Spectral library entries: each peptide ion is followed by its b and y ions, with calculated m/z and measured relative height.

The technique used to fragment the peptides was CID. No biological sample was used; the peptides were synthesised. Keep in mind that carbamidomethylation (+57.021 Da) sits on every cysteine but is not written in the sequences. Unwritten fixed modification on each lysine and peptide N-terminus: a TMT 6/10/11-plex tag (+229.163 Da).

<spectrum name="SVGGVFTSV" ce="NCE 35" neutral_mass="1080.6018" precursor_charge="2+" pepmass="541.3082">
<x>205.118 306.166 416.271 453.234 530.314 629.382 666.346 776.450 877.498 964.530</x>
<int>368 316 105 631 105 790 53 737 1000 53</int>
<ann>"y2" "y3" "b2" "y4" "b4" "b5" "y7" "b6" "b7" "b8"</ann>
</spectrum>

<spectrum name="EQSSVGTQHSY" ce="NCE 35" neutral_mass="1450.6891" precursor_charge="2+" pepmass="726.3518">
<x>269.113 359.213 406.172 439.704 483.220 487.271 534.231 547.249 574.303 592.299 635.815 661.335 692.300 760.404 791.368 817.425 878.400 918.473 965.432 1046.532 1093.491</x>
<int>20 30 120 20 20 30 30 30 40 550 1000 120 110 160 30 60 20 160 20 460 10</int>
<ann>"y2" "b1" "y3" "y8^2" "y9^2" "b2" "y4" "y10^2" "b3" "b9^2" "b10^2" "b4" "y6" "b5" "y7" "b6" "y8" "b7" "y9" "b8" "y10"</ann>
</spectrum>

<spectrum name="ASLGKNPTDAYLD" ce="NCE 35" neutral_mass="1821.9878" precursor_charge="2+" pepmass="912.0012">
<x>301.207 388.239 501.323 515.326 614.377 671.890 707.409 788.940 794.357 845.482 1029.646 1322.679 1522.795</x>
<int>10 20 30 50 40 1000 280 360 20 400 70 20 10</int>
<ann>"b1" "b2" "b3" "b6^2" "b8^2" "b9^2" "b10^2" "b11^2" "y7" "b12^2" "b6" "y10" "y12"</ann>
</spectrum>

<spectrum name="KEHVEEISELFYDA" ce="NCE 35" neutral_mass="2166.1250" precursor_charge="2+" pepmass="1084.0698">
<x>587.428 662.387 705.903 716.471 770.425 826.967 844.372 853.530 900.501 952.598 982.032 1039.546 1210.683 1323.767 1410.799 1539.842 1652.926</x>
<int>30 200 60 50 650 930 10 60 680 60 300 1000 50 80 10 20 20</int>
<ann>"b1" "b7^2" "b8^2" "b2" "b9^2" "b10^2" "y7" "b3" "b11^2" "b4" "b12^2" "b13^2" "b6" "b7" "b8" "b9" "b10"</ann>
</spectrum>

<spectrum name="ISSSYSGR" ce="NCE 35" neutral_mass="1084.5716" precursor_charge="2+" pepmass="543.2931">
<x>175.119 232.140 285.138 319.172 343.254 372.170 430.286 482.236 517.318 569.268 604.350 656.300 743.332 767.414 854.446 911.467</x>
<int>120 30 20 20 290 20 140 100 160 90 290 200 1000 420 360 310</int>
<ann>"y1" "y2" "y5^2" "y3" "b1" "y7^2" "b2" "y4" "b3" "y5" "b4" "y6" "y7" "b5" "b6" "b7"</ann>
</spectrum>

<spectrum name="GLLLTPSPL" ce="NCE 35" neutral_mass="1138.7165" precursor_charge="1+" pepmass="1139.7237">
<x>400.276 413.239 513.360 626.444 627.371 727.492 824.544 911.576</x>
<int>160 10 370 530 20 1000 10 300</int>
<ann>"b2" "y4" "b3" "b4" "y6" "b5" "b6" "b7"</ann>
</spectrum>

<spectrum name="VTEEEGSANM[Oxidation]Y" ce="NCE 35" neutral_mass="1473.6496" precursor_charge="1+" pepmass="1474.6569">
<x>430.286 559.329 658.250 688.371 787.293 817.414 874.436 916.335 961.468 1032.505 1045.378 1146.426 1293.583</x>
<int>20 200 10 400 20 710 300 20 560 670 10 1000 490</int>
<ann>"b2" "b3" "y6" "b4" "y7" "b5" "b6" "y8" "b7" "b8" "y9" "y10" "b10"</ann>
</spectrum>